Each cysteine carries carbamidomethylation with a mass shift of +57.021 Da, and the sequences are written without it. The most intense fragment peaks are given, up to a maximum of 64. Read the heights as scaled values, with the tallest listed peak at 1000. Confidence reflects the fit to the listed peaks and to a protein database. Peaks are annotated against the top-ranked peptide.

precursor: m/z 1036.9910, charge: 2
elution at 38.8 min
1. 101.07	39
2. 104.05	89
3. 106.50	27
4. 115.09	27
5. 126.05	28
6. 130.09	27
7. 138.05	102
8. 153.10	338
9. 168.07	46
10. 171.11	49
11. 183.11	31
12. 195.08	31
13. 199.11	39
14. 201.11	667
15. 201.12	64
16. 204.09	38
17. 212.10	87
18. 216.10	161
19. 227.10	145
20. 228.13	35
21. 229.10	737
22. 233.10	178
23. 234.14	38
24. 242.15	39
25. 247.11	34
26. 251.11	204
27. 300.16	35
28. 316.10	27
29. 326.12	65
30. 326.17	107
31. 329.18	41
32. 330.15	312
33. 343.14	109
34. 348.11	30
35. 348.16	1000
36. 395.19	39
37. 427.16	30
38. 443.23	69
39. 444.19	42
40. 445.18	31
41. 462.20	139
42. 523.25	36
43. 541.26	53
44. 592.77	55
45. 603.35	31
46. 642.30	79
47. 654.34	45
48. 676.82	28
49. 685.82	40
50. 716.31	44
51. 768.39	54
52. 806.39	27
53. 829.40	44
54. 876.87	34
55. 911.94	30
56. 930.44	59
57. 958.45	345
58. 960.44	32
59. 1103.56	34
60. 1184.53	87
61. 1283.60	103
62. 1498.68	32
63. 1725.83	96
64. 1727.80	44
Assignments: 101.07 is Imm-Q, 104.05 is Imm-M, 199.11 is internal EP-28, 201.11 is internal PM-28, 201.12 is a2, 212.10 is internal NP, 216.10 is internal SQ, 227.10 is internal EP, 228.13 is internal LN, 229.10 is internal PM, 233.10 is y2-18, 242.15 is internal QL, 251.11 is y2, 326.17 is internal PEV, 329.18 is internal SQL, 330.15 is y3-18, 343.14 is internal NPM, 348.16 is y3, 443.23 is internal SQLN, 444.19 is y4-18, 445.18 is y4-17, 462.20 is y4, 541.26 is internal PEVSQ, 592.77 is b10^2, 642.30 is b11^2, 654.34 is internal PEVSQL, 676.82 is b12-18^2, 685.82 is b12^2, 716.31 is b6, 806.39 is b14^2, 829.40 is b7, 911.94 is b16^2, 930.44 is a8, 958.45 is b8, 1184.53 is b10, 1283.60 is b11, 1498.68 is b13, 1725.83 is b15
Leading candidate: VEDTDRLEPEVSQLNPMT
Reliability: 99%
PTMs: none; Molecular formula: C86H141N23O34S; Calculated mass: 2071.9732 Da; Precursor mass error: -2.8 ppm; Explained intensity: 81%; Cleavages seen: 10 of 17; Stretches of unproven order: V1-R6, P9-E10, M17-T18

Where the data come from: The sample analysed here came from Salmo salar. Naive Atlantic salmon were challenged with the amoeba Paramoeba perurans, the cause of amoebic gill disease, and gill and serum were sampled from unchallenged controls and at 2, 3, 4, 7, 9, 11 and 14 days post-inoculation (four fish per timepoint). Label-free proteomics compared each timepoint with naive controls to characterise the early host immune response. This deposit holds serum runs only. Experimental condition: material: blood serum. For digestion, trypsin was used. Fragment spectra were generated by HCD and measured on Q Exactive.